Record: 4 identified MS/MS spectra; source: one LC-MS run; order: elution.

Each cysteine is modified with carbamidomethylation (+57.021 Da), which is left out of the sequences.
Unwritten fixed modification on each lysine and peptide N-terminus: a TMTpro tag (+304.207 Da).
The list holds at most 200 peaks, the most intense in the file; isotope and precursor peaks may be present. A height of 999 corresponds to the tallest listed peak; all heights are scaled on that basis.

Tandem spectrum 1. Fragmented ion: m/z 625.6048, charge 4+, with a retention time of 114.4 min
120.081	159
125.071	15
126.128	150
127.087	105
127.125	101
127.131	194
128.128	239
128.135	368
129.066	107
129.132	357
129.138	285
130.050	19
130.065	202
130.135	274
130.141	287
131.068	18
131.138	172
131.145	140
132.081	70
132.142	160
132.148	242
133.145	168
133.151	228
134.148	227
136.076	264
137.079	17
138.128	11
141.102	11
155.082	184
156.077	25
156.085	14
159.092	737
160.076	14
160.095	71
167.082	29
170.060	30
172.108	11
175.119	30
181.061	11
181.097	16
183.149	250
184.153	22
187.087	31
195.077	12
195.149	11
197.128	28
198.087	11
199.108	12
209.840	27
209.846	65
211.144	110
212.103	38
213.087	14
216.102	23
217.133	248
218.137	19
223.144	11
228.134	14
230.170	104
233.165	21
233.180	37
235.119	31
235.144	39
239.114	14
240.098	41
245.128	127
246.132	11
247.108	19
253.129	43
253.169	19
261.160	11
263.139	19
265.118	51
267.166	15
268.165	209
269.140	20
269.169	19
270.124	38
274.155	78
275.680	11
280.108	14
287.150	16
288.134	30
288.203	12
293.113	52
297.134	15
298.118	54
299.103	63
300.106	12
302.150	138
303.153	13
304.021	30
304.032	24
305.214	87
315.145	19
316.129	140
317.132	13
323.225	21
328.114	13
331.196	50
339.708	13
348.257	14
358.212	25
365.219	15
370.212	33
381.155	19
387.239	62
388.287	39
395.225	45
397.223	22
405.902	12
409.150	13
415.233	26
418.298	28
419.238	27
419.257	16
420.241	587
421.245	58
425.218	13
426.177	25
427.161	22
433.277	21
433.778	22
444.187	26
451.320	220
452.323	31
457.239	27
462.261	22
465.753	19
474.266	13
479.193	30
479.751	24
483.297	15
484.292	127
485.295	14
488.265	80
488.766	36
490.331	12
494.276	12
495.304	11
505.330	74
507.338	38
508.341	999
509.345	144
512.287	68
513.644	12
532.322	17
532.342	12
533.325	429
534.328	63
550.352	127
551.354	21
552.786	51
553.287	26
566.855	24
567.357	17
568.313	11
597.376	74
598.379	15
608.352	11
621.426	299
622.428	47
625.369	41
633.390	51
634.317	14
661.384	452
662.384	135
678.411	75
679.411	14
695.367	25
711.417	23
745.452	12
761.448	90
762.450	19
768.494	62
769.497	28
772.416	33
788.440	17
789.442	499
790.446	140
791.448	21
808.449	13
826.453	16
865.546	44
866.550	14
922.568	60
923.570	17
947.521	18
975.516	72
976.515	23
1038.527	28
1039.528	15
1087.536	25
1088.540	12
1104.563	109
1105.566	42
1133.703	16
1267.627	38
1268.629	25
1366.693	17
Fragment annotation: 451.320 -> y1, 508.341 -> y2, 621.426 -> y3, 768.494 -> y4, 865.546 -> y5, 433.277 -> y5++, 922.568 -> y6, 566.855 -> y8++, 420.241 -> b1, 533.325 -> b2, 661.384 -> b3, 789.442 -> b4, 975.516 -> b5, 1104.563 -> b6, 1267.627 -> b7, 1366.693 -> b8, 490.331 -> y2-H2O, 772.416 -> b4-NH3, 1087.536 -> b6-NH3, 505.330 -> a2, 633.390 -> a3, 761.448 -> a4, 947.521 -> a5, 127.087 -> internal GP-CO, 155.082 -> internal GP, 183.149 -> internal PL-CO, 197.128 -> internal VP, 211.144 -> internal PL, 217.133 -> internal PF-CO, 233.165 -> internal FL-CO, 235.144 -> internal YV-CO, 245.128 -> internal PF, 261.160 -> internal FL, 263.139 -> internal YV, 265.118 -> internal EY-CO, 268.165 -> internal PLG, 287.150 -> internal QW-CO, 288.134 -> internal WE-CO, 293.113 -> internal EY, 298.118 -> internal WE-H2O, 302.150 -> internal GPF, 315.145 -> internal QW, 316.129 -> internal WE, 358.212 -> internal PFL, 365.219 -> internal PLGP, 415.233 -> internal LGPF, 426.177 -> internal QWE-H2O, 444.187 -> internal QWE, 479.193 -> internal WEY, 512.287 -> internal PLGPF, 625.369 -> internal PLGPFL, 120.081 -> imm F, 136.076 -> imm Y, 159.092 -> imm W, 305.214 -> whole tag, 126.128 -> tag reporter, 127.125 -> tag reporter, 127.131 -> tag reporter, 128.128 -> tag reporter, 128.135 -> tag reporter, 129.132 -> tag reporter, 129.138 -> tag reporter, 130.135 -> tag reporter, 130.141 -> tag reporter, 131.138 -> tag reporter, 131.145 -> tag reporter, 132.142 -> tag reporter, 132.148 -> tag reporter, 133.145 -> tag reporter, 133.151 -> tag reporter, 134.148 -> tag reporter, 137.079 -> imm Y M+1, 156.085 -> internal GP M+1, 160.095 -> imm W M+1, 184.153 -> internal PL-CO M+1, 218.137 -> internal PF-CO M+1, 246.132 -> internal PF M+1, 269.169 -> internal PLG M+1, 303.153 -> internal GPF M+1, 317.132 -> internal WE M+1, 421.245 -> b1 M+1, 433.778 -> y5++ M+1, 452.323 -> y1 M+1, 509.345 -> y2 M+1, 534.328 -> b2 M+1, 567.357 -> y8++ M+1, 622.428 -> y3 M+1, 662.384 -> b3 M+1, 762.450 -> a4 M+1, 769.497 -> y4 M+1, 790.446 -> b4 M+1, 791.448 -> b4 M+2, 866.550 -> y5 M+1, 923.570 -> y6 M+1, 976.515 -> b5 M+1, 1088.540 -> b6-NH3 M+1, 1105.566 -> b6 M+1, 1268.629 -> b7 M+1
Best hit: DIQQWEYVPLGPFLGK as its M+1 isotope 99%

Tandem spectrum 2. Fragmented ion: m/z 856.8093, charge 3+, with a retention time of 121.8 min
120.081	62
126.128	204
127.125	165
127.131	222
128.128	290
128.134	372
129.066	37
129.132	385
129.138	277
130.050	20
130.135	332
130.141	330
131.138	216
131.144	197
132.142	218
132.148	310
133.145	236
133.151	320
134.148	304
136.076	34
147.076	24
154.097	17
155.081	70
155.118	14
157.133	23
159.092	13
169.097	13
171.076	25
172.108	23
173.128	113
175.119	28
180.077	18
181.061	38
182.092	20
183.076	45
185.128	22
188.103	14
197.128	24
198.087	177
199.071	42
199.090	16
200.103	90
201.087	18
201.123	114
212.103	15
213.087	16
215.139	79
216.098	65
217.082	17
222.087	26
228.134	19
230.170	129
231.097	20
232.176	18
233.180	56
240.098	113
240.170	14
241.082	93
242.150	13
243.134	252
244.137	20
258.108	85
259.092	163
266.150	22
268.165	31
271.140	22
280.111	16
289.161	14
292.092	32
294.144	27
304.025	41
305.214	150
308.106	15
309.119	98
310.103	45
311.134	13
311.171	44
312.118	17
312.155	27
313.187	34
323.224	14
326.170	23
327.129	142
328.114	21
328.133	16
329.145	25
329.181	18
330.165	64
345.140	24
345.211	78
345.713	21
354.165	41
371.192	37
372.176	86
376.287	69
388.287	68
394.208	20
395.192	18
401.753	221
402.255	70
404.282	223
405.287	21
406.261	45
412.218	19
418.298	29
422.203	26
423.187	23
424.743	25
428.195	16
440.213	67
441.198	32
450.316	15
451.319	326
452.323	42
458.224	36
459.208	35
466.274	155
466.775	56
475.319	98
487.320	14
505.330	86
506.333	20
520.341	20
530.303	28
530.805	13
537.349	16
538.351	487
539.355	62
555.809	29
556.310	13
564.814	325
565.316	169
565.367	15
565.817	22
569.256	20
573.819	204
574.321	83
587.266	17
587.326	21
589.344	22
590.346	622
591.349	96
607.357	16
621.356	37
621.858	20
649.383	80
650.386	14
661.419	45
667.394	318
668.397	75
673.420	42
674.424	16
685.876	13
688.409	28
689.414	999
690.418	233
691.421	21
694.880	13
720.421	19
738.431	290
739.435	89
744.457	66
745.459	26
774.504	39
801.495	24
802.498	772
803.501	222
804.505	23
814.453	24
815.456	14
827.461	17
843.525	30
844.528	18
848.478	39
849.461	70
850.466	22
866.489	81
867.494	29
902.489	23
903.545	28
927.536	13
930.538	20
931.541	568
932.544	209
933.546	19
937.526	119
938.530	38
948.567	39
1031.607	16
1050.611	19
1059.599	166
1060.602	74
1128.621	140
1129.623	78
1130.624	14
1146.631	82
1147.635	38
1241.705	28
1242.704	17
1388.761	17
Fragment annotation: 451.319 -> y1, 538.351 -> y2, 667.394 -> y3, 738.431 -> y4, 866.489 -> y5, 937.526 -> y6, 1050.611 -> y7, 404.282 -> b1, 475.319 -> b2, 590.346 -> b3, 689.414 -> b4, 802.498 -> b5, 931.541 -> b6, 1059.599 -> b7, 1146.631 -> b8, 1388.761 -> b10, 520.341 -> y2-H2O, 649.383 -> y3-H2O, 720.421 -> y4-H2O, 848.478 -> y5-H2O, 849.461 -> y5-NH3, 424.743 -> y5-H2O++, 1128.621 -> b8-H2O, 1241.705 -> b9-H2O, 376.287 -> a1, 661.419 -> a4, 774.504 -> a5, 903.545 -> a6, 1031.607 -> a7, 157.133 -> internal LA-CO, 172.108 -> internal AQ-CO, 173.128 -> internal SL-CO, 183.076 -> internal AE-H2O, 185.128 -> internal LA, 188.103 -> internal QS-CO, 198.087 -> internal QS-H2O, 199.071 -> internal ES-H2O, 200.103 -> internal AQ, 201.087 -> internal AE, 201.123 -> internal SL, 215.139 -> internal LE-CO, 216.098 -> internal QS, 217.082 -> internal ES, 231.097 -> internal EE-CO, 240.098 -> internal EQ-H2O, 241.082 -> internal EE-H2O, 243.134 -> internal LE, 258.108 -> internal EQ, 259.092 -> internal EE, 271.140 -> internal AQA, 311.134 -> internal QAE-H2O, 311.171 -> internal QSL-H2O, 312.155 -> internal SLE-H2O, 313.187 -> internal LAQ, 327.129 -> internal EQS-H2O, 329.145 -> internal QAE, 329.181 -> internal QSL, 330.165 -> internal SLE, 345.140 -> internal EQS, 354.165 -> internal LEE-H2O, 371.192 -> internal LEQ, 372.176 -> internal LEE, 458.224 -> internal LEQS, 459.208 -> internal SLEE, 305.214 -> whole tag, 126.128 -> tag reporter, 127.125 -> tag reporter, 127.131 -> tag reporter, 128.128 -> tag reporter, 128.134 -> tag reporter, 129.132 -> tag reporter, 129.138 -> tag reporter, 130.135 -> tag reporter, 130.141 -> tag reporter, 131.138 -> tag reporter, 131.144 -> tag reporter, 132.142 -> tag reporter, 132.148 -> tag reporter, 133.145 -> tag reporter, 133.151 -> tag reporter, 134.148 -> tag reporter, 199.090 -> internal QS-H2O M+1, 244.137 -> internal LE M+1, 328.133 -> internal EQS-H2O M+1, 405.287 -> b1 M+1, 452.323 -> y1 M+1, 539.355 -> y2 M+1, 591.349 -> b3 M+1, 650.386 -> y3-H2O M+1, 668.397 -> y3 M+1, 690.418 -> b4 M+1, 691.421 -> b4 M+2, 739.435 -> y4 M+1, 803.501 -> b5 M+1, 804.505 -> b5 M+2, 850.466 -> y5-NH3 M+1, 867.494 -> y5 M+1, 932.544 -> b6 M+1, 933.546 -> b6 M+2, 938.530 -> y6 M+1, 1060.602 -> b7 M+1, 1129.623 -> b8-H2O M+1, 1130.624 -> b8-H2O M+2, 1147.635 -> b8 M+1, 1242.704 -> b9-H2O M+1
Best hit: VADVLEQSLEELAQAESK as its M+1 isotope 99%

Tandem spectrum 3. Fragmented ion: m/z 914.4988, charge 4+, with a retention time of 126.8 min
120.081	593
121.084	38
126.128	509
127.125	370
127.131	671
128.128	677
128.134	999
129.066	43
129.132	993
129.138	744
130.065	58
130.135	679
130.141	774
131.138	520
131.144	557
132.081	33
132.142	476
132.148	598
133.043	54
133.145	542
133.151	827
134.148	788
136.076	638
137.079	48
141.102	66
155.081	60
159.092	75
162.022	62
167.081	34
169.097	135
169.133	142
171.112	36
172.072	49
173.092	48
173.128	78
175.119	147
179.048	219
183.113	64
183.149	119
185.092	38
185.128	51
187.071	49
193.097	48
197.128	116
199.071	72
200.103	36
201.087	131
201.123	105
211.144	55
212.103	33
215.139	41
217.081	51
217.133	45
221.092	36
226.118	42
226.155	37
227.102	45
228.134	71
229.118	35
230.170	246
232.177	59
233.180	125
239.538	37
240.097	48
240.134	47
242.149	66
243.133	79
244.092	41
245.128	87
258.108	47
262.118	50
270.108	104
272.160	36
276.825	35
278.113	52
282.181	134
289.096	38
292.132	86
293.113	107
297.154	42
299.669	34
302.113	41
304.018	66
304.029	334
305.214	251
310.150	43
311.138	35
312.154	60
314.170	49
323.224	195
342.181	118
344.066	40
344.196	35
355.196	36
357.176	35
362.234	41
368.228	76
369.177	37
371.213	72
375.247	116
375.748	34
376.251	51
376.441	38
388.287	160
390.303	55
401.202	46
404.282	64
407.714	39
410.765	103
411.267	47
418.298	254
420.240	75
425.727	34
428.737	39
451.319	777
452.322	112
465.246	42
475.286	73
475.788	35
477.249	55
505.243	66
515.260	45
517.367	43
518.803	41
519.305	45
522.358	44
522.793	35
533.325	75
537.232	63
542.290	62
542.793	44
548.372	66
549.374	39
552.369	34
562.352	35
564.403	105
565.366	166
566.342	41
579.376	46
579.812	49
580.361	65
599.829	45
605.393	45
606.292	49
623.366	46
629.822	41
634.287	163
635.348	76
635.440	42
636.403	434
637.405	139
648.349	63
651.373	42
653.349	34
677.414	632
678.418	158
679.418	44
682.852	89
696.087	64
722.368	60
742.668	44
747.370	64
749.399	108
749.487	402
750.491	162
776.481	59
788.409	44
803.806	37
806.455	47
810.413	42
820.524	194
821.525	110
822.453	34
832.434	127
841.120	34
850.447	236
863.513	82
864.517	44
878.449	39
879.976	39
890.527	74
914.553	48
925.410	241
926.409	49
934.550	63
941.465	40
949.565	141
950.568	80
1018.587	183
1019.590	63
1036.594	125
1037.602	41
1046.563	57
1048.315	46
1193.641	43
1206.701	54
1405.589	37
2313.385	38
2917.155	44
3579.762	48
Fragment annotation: 451.319 -> y1, 580.361 -> y2, 677.414 -> y3, 776.481 -> y4, 863.513 -> y5, 934.550 -> y6, 418.298 -> b1, 565.366 -> b2, 636.403 -> b3, 749.487 -> b4, 820.524 -> b5, 949.565 -> b6, 1036.594 -> b7, 1206.701 -> b9, 562.352 -> y2-H2O, 1018.587 -> b7-H2O, 390.303 -> a1, 228.134 -> internal LGG, 272.160 -> internal SLA, 278.113 -> internal GGY, 282.181 -> internal LPA, 310.150 -> internal THA, 314.170 -> internal LAE, 355.196 -> internal ASVP, 401.202 -> internal LAES, 120.081 -> imm F, 136.076 -> imm Y, 305.214 -> whole tag, 126.128 -> tag reporter, 127.125 -> tag reporter, 127.131 -> tag reporter, 128.128 -> tag reporter, 128.134 -> tag reporter, 129.132 -> tag reporter, 129.138 -> tag reporter, 130.135 -> tag reporter, 130.141 -> tag reporter, 131.138 -> tag reporter, 131.144 -> tag reporter, 132.142 -> tag reporter, 132.148 -> tag reporter, 133.145 -> tag reporter, 133.151 -> tag reporter, 134.148 -> tag reporter, 121.084 -> imm F M+1, 137.079 -> imm Y M+1, 452.322 -> y1 M+1, 637.405 -> b3 M+1, 678.418 -> y3 M+1, 679.418 -> y3 M+2, 750.491 -> b4 M+1, 821.525 -> b5 M+1, 864.517 -> y5 M+1, 950.568 -> b6 M+1, 1019.590 -> b7-H2O M+1, 1037.602 -> b7 M+1
Best hit: LFALAESLGGYESLAELPAIMTHASVPEK as its M+2 isotope 99%

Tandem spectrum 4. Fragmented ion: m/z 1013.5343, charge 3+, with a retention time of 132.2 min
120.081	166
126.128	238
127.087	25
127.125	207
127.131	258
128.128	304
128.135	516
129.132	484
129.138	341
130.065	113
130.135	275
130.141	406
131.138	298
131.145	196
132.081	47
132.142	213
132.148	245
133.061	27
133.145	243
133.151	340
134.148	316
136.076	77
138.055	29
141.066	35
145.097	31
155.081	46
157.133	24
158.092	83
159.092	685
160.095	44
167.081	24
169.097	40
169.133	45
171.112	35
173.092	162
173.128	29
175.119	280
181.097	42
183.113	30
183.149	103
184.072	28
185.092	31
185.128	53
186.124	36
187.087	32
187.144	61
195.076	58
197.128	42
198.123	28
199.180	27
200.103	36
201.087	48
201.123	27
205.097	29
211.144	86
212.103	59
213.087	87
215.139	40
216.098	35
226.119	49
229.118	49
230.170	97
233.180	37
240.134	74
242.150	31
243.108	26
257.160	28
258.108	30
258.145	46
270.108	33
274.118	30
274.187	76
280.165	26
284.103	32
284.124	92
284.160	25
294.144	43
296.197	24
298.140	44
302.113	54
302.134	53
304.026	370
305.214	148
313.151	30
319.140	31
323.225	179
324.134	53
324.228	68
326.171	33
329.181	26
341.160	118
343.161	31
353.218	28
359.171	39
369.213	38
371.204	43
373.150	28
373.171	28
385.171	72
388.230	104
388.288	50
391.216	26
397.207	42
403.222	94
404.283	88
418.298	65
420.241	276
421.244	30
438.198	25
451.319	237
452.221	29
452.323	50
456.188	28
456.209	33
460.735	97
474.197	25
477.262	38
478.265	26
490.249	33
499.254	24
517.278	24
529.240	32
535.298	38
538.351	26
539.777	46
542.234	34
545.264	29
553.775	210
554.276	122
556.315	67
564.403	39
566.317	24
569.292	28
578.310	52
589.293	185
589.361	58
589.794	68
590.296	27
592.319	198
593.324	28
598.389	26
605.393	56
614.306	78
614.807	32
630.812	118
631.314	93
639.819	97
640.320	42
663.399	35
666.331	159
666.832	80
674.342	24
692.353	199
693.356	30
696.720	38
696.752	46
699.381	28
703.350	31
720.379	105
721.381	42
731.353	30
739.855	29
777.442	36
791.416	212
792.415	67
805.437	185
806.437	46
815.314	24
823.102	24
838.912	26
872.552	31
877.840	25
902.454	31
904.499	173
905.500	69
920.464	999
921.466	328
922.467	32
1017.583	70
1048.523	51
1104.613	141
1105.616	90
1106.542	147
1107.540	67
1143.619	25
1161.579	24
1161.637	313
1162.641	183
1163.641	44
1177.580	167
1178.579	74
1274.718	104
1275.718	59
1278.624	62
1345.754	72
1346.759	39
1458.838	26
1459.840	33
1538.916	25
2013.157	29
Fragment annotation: 175.119 -> y1, 274.187 -> y2, 388.230 -> y3, 535.298 -> y4, 592.319 -> y5, 720.379 -> y6, 791.416 -> y7, 904.499 -> y8, 1017.583 -> y9, 1104.613 -> y10, 1161.637 -> y11, 1274.718 -> y12, 1345.754 -> y13, 1458.838 -> y14, 420.241 -> b1, 477.262 -> b2, 578.310 -> b3, 692.353 -> b4, 805.437 -> b5, 920.464 -> b6, 1106.542 -> b7, 1177.580 -> b8, 1278.624 -> b9, 158.092 -> y1-NH3, 257.160 -> y2-NH3, 371.204 -> y3-NH3, 703.350 -> y6-NH3, 1143.619 -> y11-H2O, 674.342 -> b4-H2O, 902.454 -> b6-H2O, 777.442 -> a5, 145.097 -> internal AT-CO, 155.081 -> internal AT-H2O, 157.133 -> internal LA-CO, 171.112 -> internal LG, 173.092 -> internal AT, 173.128 -> internal SL-CO, 183.113 -> internal SL-H2O, 185.128 -> internal LA, 187.144 -> internal TL-CO, 197.128 -> internal TL-H2O, 200.103 -> internal AQ, 201.087 -> internal AE, 201.123 -> internal SL, 205.097 -> internal GF, 215.139 -> internal TL, 216.098 -> internal TN, 229.118 -> internal LD, 240.134 -> internal LGS-H2O, 242.150 -> internal ALG, 258.145 -> internal LGS, 274.118 -> internal DW-CO, 284.124 -> internal TAE-H2O, 302.113 -> internal DW, 302.134 -> internal TAE, 319.140 -> internal GFN, 329.181 -> internal TNL, 341.160 -> internal WAT-H2O, 343.161 -> internal NLD, 359.171 -> internal WAT, 373.150 -> internal DWA, 373.171 -> internal ATAE, 474.197 -> internal DWAT, 529.240 -> internal NLDW, 120.081 -> imm F, 159.092 -> imm W, 305.214 -> whole tag, 126.128 -> tag reporter, 127.125 -> tag reporter, 127.131 -> tag reporter, 128.128 -> tag reporter, 128.135 -> tag reporter, 129.132 -> tag reporter, 129.138 -> tag reporter, 130.135 -> tag reporter, 130.141 -> tag reporter, 131.138 -> tag reporter, 131.145 -> tag reporter, 132.142 -> tag reporter, 132.148 -> tag reporter, 133.145 -> tag reporter, 133.151 -> tag reporter, 134.148 -> tag reporter, 160.095 -> imm W M+1, 421.244 -> b1 M+1, 478.265 -> b2 M+1, 593.324 -> y5 M+1, 693.356 -> b4 M+1, 721.381 -> y6 M+1, 792.415 -> y7 M+1, 806.437 -> b5 M+1, 905.500 -> y8 M+1, 921.466 -> b6 M+1, 922.467 -> b6 M+2, 1105.616 -> y10 M+1, 1107.540 -> b7 M+1, 1162.641 -> y11 M+1, 1163.641 -> y11 M+2, 1178.579 -> b8 M+1, 1275.718 -> y12 M+1, 1346.759 -> y13 M+1, 1459.840 -> y14 M+1
Best hit: N(deam)GTNLDWATAETLALGSLLAQGFNVR as its M+1 isotope 90%

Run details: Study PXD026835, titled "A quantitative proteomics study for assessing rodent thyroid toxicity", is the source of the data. Sample: Rattus norvegicus. Experimental condition: strain: Wistar (RjHan:WI), male; material: liver; fraction: 2. Protease used: trypsin. Acquired on Q Exactive HF with HCD.